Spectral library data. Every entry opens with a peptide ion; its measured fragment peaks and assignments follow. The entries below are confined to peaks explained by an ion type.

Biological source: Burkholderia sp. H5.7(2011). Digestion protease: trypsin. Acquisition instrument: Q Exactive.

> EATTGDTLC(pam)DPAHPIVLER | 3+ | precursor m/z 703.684
(173.092; 290) <a2>,
(175.121; 222) <y1>,
(183.077; 145) <b2-H2O>,
(201.088; 229) <b2>,
(274.102; 163) <TGD internal>,
(284.125; 213) <b3-H2O>,
(306.156; 110) <PAH internal>,
(375.152; 88) <TTGD internal>,
(417.245; 100) <y3>,
(432.260; 165) <y7²⁺>,
(573.816; 100) <y10²⁺>,
(660.839; 270) <y11²⁺>,
(661.341; 401) <y11²⁺ isotope>,
(717.382; 115) <y12²⁺>,
(726.451; 999) <y6>,
(767.904; 109) <y13²⁺>,
(853.930; 110) <y15²⁺>,
(863.507; 151) <y7>,
(1031.600; 526) <y9>
Certainty: 90%

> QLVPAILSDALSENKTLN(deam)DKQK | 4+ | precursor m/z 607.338
(169.097; 355) <PA internal>,
(173.129; 109) <LS-CO internal>,
(185.129; 108) <AI internal>,
(197.129; 140) <VP internal>,
(201.124; 112) <LS internal>,
(203.066; 117) <SD internal>,
(214.155; 210) <a2>,
(224.140; 101) <b2-H2O>,
(242.150; 284) <b2>,
(243.147; 85) <NK internal>,
(257.161; 98) <y2-H2O>,
(258.145; 158) <y2-NH3>,
(274.104; 252) <SDA internal>,
(275.172; 138) <y2>,
(282.182; 316) <PAI internal>,
(298.140; 94) <LSD-H2O internal>,
(316.149; 81) <LSD internal>,
(323.208; 212) <b3-H2O>,
(324.190; 90) <b3-NH3>,
(341.219; 532) <b3>,
(387.189; 123) <LSDA internal>,
(395.268; 92) <PAIL internal>,
(403.266; 258) <y3>,
(491.298; 316) <b5-H2O>,
(492.288; 142) <b5-NH3>,
(509.309; 383) <b5>,
(518.295; 274) <y4>,
(594.398; 73) <a6>,
(597.325; 96) <PAILSD internal>,
(604.383; 414) <b6-H2O>,
(622.394; 760) <b6>,
(633.322; 302) <y5>,
(644.332; 82) <y11-H2O²⁺>,
(653.340; 561) <y11²⁺>,
(696.044; 137) <y19³⁺>,
(700.875; 85) <y12-H2O²⁺>,
(701.374; 109) <y12-NH3²⁺>,
(709.883; 324) <y12²⁺>,
(745.403; 388) <y13²⁺>,
(802.914; 337) <y14²⁺>,
(837.425; 215) <y15-H2O²⁺>,
(846.432; 999) <y15²⁺>,
(847.446; 313) <y7>,
(893.959; 132) <y16-H2O²⁺>,
(902.975; 374) <y16²⁺>,
(959.520; 143) <y17²⁺>,
(995.032; 80) <y18²⁺>,
(1089.596; 103) <y9>,
(1305.667; 161) <y11>
Certainty: 99%

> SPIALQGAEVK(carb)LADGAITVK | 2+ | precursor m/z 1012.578
(147.113; 62) <y1>,
(157.097; 108) <a2>,
(183.149; 130) <PI-CO internal>,
(185.091; 214) <b2>,
(185.130; 54) <IA internal>,
(211.145; 42) <PI internal>,
(242.149; 61) <LQ internal>,
(246.181; 44) <y2>,
(280.167; 145) <b3-H2O>,
(282.182; 178) <PIA internal>,
(298.177; 371) <b3>,
(341.220; 121) <a4>,
(347.229; 276) <y3>,
(351.202; 61) <b4-H2O>,
(369.214; 999) <b4>,
(395.265; 63) <PIAL internal>,
(454.302; 162) <a5>,
(460.315; 50) <y4>,
(464.288; 135) <b5-H2O>,
(482.298; 531) <b5>,
(588.370; 469) <y6>,
(592.346; 61) <b6-H2O>,
(610.358; 277) <b6>,
(667.373; 53) <b7>,
(703.395; 175) <y7>,
(738.412; 167) <b8>,
(774.437; 220) <y8>,
(867.452; 140) <b9>,
(887.527; 287) <y9>,
(966.524; 121) <b10>,
(1041.579; 66) <y10-NH3>,
(1058.616; 143) <y10>,
(1140.649; 48) <y11-NH3>,
(1157.676; 60) <y11>,
(1286.749; 90) <y12>,
(1357.770; 112) <y13>,
(1397.753; 201) <y14-NH3>,
(1414.789; 286) <y14>,
(1525.831; 201) <y15-NH3>,
(1542.831; 118) <y15>,
(1655.917; 64) <y16>
Certainty: 90%